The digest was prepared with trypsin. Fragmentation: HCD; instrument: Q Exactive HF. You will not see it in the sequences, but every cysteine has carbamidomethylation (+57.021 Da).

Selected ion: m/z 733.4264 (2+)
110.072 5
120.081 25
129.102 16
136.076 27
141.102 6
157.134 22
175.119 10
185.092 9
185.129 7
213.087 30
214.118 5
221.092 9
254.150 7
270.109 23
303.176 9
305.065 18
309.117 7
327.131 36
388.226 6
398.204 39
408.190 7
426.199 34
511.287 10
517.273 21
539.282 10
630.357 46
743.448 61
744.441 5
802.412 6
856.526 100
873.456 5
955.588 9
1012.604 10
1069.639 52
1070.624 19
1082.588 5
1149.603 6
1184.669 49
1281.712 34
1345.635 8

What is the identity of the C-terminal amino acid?
Arginine (R).

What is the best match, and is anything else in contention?
GLPEGGVLLLENVR - 99%

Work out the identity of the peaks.
856.526 y7
743.448 y6
1069.639 y10
630.357 y5
517.273 y4
175.119 y1
1012.604 y9
955.588 y8
388.226 y3
214.118 int. GGV